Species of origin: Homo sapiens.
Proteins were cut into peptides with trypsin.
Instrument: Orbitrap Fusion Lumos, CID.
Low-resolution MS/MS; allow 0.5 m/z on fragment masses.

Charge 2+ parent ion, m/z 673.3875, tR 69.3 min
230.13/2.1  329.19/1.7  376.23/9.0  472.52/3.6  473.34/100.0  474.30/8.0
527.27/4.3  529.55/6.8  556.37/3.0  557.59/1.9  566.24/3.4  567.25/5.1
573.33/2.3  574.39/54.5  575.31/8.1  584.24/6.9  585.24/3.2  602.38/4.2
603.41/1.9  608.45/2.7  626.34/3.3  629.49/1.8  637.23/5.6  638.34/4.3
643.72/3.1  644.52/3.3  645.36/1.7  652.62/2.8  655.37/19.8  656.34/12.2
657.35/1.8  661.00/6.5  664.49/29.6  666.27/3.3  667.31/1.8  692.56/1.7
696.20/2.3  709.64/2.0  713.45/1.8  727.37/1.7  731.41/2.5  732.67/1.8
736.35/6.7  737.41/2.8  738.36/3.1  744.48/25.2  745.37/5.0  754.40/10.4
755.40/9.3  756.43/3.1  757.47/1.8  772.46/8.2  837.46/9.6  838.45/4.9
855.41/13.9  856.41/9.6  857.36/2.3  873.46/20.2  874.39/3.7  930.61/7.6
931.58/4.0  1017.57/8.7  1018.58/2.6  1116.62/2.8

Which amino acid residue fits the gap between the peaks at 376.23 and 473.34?
The spacing of 97.11 matches proline (P), whose residue mass is 97.05.

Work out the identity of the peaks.
y1 at 376.23, y2 at 473.34, y3 at 574.39, y5 at 744.48, y6 at 930.61, y7 at 1017.57, y8 at 1116.62, b2 at 230.13, b3 at 329.19, b5 at 602.38, b7 at 772.46, b8 at 873.46, y3-H2O at 556.37, b5-H2O at 584.24, b6-H2O at 655.37, b7-H2O at 754.40, b8-H2O at 855.41, precursor-H2O 2+ at 664.49, y2 M+1 at 474.30, y3 M+1 at 575.31, b5 M+1 at 603.41, y5 M+1 at 745.37, b8 M+1 at 874.39, y6 M+1 at 931.58, y7 M+1 at 1018.58

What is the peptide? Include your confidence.
QTVSWAVTPK[TMT6plex]
P(correct): 0.99

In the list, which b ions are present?
b2, b3, b5, b7 and b8.

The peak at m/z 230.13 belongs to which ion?
The m/z 230.13 peak is b2, meaning the first 2 residues (QT), charge 1+.

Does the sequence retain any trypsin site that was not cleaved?
Zero.